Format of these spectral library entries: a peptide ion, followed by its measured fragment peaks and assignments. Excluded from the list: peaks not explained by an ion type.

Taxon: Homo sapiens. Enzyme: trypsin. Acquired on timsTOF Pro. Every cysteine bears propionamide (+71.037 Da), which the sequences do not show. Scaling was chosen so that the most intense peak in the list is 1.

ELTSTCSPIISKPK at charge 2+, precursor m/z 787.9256
243.1374 | 0.20 = b2,
244.1660 | 0.22 = y2,
326.1738 | 0.24 = b3-18,
413.2061 | 0.28 = b4-18,
459.2942 | 0.57 = y4,
514.2521 | 0.30 = b5-18,
572.3809 | 0.44 = y5,
572.8177 | 0.17 = y10^2,
616.3469 | 0.25 = y11^2,
657.8564 | 0.23 = y12-18^2,
666.8658 | 0.32 = y12^2,
688.3027 | 0.20 = b6-18,
723.4064 | 0.15 = y13^2,
778.9226 | 0.36 = prec-18^2,
779.4172 | 0.78 = prec-17^2,
782.5126 | 1.00 = y7,
869.5457 | 0.85 = y8,
1003.4745 | 0.14 = b9,
1043.5933 | 0.86 = y9,
1144.6351 | 0.41 = y10,
1231.6754 | 0.49 = y11,
1332.7308 | 0.11 = y12
Chance of being right: 0.99

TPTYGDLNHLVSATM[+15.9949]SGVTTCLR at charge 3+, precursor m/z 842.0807
445.2133 | 0.17 = b4-18,
454.2340 | 0.16 = y8^2,
462.2548 | 0.23 = y3,
500.2302 | 0.47 = b9^2,
556.7737 | 0.52 = b10^2,
578.2856 | 0.27 = y10^2,
606.3028 | 0.33 = b11^2,
635.2668 | 0.26 = b6,
640.8257 | 0.54 = b12-18^2,
648.8027 | 0.30 = y12-17^2,
657.3223 | 0.18 = y12^2,
664.3458 | 1.00 = y5,
676.3373 | 0.31 = b13-18^2,
685.3420 | 0.27 = b13^2,
685.8500 | 0.41 = b13^2 M+1,
726.8562 | 0.33 = b14-18^2,
730.3402 | 0.23 = b7-18,
763.4155 | 0.70 = y6,
808.3939 | 0.25 = y22^3,
820.4326 | 0.37 = y7,
836.0686 | 0.65 = prec-18^3,
852.8886 | 0.27 = b16^2,
907.4651 | 0.96 = y8,
972.9681 | 0.17 = b19-17^2,
981.4756 | 0.26 = b19^2,
999.4461 | 0.22 = b9,
1031.5011 | 0.34 = y19^2,
1113.0344 | 0.22 = y20^2,
1155.5511 | 0.35 = y10,
1163.5624 | 0.26 = y21^2,
1164.0559 | 0.48 = y21^2 M+1,
1211.6155 | 0.18 = b11,
1313.6274 | 0.17 = y12
Chance of being right: 0.99